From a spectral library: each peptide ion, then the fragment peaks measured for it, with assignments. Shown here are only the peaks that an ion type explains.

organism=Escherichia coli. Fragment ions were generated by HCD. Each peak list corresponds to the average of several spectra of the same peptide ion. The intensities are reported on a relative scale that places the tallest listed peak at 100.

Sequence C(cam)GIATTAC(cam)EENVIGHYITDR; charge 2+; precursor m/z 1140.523
133.043 9 a1
175.119 50 y1
218.060 41 b2
290.147 7 y2
303.149 26 a3
331.143 84 b3
391.194 36 y3
402.181 15 b4
485.219 13 b5-H2O
504.280 31 y4
586.268 9 b6-H2O
657.300 13 b7-H2O
667.342 40 y5
804.404 30 y6
861.422 100 y7
939.935 10 y16(2+)
966.944 5 y17-NH3(2+)
974.509 58 y8
1073.571 16 y9
1131.509 17 parent-H2O(2+)
1132.011 28 parent-NH3(2+)
1187.618 24 y10
1306.543 9 b12
1316.660 21 y11
1317.646 13 y11+i
1445.696 19 y12
1588.708 8 y13-NH3
1605.734 33 y13
1676.774 28 y14
1776.761 5 b16
1777.815 26 y15
1878.865 18 y16
ID confidence: 0.99

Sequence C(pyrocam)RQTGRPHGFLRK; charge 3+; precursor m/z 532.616
110.072 10 immonium H
120.081 5 immonium F
129.102 100 y1-H2O
130.087 7 y1-NH3
147.113 12 y1
200.139 15 y3-NH3(2+)
272.117 4 a2
300.111 11 b2
371.674 22 b6(2+)
526.615 9 parent-H2O(3+)
526.941 84 parent-NH3(3+)
534.316 5 y9(2+)
590.774 5 b10(2+)
620.389 8 y5
647.315 6 b11(2+)
648.869 14 y11(2+)
725.313 5 b6-NH3
854.500 11 y7
ID confidence: 0.99